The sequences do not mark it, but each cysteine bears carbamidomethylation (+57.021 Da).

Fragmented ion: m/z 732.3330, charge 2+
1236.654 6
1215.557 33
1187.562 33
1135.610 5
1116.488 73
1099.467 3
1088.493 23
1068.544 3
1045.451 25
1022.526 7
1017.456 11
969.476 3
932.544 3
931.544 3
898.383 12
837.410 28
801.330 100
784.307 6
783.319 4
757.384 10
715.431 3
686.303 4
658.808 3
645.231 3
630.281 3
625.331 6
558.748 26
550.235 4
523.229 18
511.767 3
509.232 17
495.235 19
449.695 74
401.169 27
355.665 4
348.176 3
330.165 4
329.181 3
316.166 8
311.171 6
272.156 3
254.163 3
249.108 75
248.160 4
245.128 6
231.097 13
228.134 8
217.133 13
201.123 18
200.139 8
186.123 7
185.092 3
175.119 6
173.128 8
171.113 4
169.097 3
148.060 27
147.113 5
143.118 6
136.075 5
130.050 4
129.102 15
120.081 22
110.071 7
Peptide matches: {"RPSANCDPFAVTE": 0.99}
Modified residues: only the fixed ones | Molecular formula: C61H94N18O22S | Matched intensity: 77% | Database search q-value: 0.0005 | Neutral mass: 1462.651 Da | Peptide ends: one end was not made by the enzyme | Order not shown by the fragments: R1-P2, S3-C6
Annotation:
1236.654 6 ?
1215.557 33 b11
1187.562 33 a11
1135.610 5 ?
1116.488 73 b10
1099.467 3 b10-NH3
1088.493 23 a10
1068.544 3 ?
1045.451 25 b9
1022.526 7 ?
1017.456 11 a9
969.476 3 ?
932.544 3 ?
931.544 3 ?
898.383 12 b8
837.410 28 ?
801.330 100 b7
784.307 6 b7-NH3
783.319 4 b7-H2O
757.384 10 ?
715.431 3 ?
686.303 4 b6
658.808 3 b12 2+
645.231 3 PSANCD internal
630.281 3 ?
625.331 6 ?
558.748 26 b10 2+
550.235 4 b10-NH3 2+
523.229 18 b9 2+
511.767 3 ?
509.232 17 ?
495.235 19 ?
449.695 74 b8 2+
401.169 27 b7 2+
355.665 4 ?
348.176 3 y3
330.165 4 y3-H2O
329.181 3 ?
316.166 8 PFA internal
311.171 6 ?
272.156 3 ?
254.163 3 b2
249.108 75 y2
248.160 4 ?
245.128 6 PF internal
231.097 13 y2-H2O
228.134 8 ?
217.133 13 PF-CO internal
201.123 18 VT internal
200.139 8 ?
186.123 7 ?
185.092 3 PS internal
175.119 6 ?
173.128 8 VT-CO internal
171.113 4 AV internal
169.097 3 ?
148.060 27 y1
147.113 5 ?
143.118 6 AV-CO internal
136.075 5 ?
130.050 4 y1-H2O
129.102 15 ?
120.081 22 imm F
110.071 7 ?

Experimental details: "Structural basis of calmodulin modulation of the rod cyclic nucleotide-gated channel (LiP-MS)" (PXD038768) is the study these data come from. Source organism: Bos taurus. The protein sample was treated with trypsin for digestion. The instrument in this experiment was Orbitrap Exploris 480; ions were fragmented by HCD.